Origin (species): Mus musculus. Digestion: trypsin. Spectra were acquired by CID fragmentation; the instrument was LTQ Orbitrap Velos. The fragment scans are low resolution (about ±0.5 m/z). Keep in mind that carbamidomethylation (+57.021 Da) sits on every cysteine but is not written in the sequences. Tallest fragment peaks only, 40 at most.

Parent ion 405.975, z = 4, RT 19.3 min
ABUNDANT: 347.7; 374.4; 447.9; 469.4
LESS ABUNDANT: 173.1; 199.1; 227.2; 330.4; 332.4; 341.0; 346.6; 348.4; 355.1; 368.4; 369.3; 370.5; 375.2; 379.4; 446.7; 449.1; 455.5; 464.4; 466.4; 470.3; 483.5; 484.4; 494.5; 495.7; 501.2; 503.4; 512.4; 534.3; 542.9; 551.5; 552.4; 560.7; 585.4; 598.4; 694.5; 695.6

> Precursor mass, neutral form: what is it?
1619.871 Da, found by subtracting 1.00728 from the m/z and multiplying the difference by 4.

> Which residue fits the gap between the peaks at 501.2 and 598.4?
The spacing of 97.2 matches proline (P), whose residue mass is 97.1.

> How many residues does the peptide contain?
It contains 13 residues.

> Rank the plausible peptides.
K(+8)K(+8)NNPESLPQHFR(+10)
Reliability: 0.99
Also possible: none

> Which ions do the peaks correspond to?
  332.4 y2+
  469.4 y3+
  694.5 y5+
  347.7 y5++
  447.9 y7++
  512.4 y8++
  374.4 y9+++
  501.2 b4+
  598.4 b5+
  464.4 b8++
  483.5 b4-H2O+
  484.4 b4-NH3+
  455.5 b8-H2O++
  470.3 y3+ iso1
  695.6 y5+ iso1

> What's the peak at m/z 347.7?
Ion y5++ is the peak at m/z 347.7: the last 5 residues (PQHFR), charge 2+.

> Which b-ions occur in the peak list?
b4, b5 and b8.

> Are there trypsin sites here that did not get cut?
Missed sites: 0.